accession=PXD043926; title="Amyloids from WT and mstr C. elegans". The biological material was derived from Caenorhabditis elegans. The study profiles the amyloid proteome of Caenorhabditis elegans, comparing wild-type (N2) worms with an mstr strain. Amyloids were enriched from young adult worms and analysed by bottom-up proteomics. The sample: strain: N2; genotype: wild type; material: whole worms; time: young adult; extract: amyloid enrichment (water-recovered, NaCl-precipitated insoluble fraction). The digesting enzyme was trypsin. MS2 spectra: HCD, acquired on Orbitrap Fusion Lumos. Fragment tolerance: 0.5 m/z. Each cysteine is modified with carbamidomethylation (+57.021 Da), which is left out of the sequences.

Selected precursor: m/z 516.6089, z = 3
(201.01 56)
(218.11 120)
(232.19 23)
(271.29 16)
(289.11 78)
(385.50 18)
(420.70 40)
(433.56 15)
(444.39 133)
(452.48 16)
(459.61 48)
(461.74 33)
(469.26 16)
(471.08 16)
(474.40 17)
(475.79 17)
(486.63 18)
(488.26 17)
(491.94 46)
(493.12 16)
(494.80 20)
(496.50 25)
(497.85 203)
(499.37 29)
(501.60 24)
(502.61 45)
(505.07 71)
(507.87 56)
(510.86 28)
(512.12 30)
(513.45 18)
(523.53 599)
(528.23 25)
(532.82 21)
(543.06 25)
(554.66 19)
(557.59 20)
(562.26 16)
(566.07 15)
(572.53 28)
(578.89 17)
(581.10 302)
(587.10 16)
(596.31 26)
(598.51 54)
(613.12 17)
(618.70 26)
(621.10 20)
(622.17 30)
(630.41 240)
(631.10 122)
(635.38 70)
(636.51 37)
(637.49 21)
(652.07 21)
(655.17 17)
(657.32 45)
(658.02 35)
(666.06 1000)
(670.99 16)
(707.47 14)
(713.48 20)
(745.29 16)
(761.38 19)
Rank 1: GCAVDKRYPNVIR 99%
Molecular formula: C66H110N22O19S
Calculated monoisotopic mass: 1546.8038 Da
Matched intensity: 64%
Bond coverage: 6 of 12
Species: Caenorhabditis elegans
Order not fixed by the main ion series: K6-Y8, P9-R13
Peaks accounted for: b2 (218.11), b3 (289.11), y11+++ (444.39), y12+++ (497.85), y8++ (523.53), y9++ (581.10), y5 (598.51), y10++ (630.41), y11++ (666.06)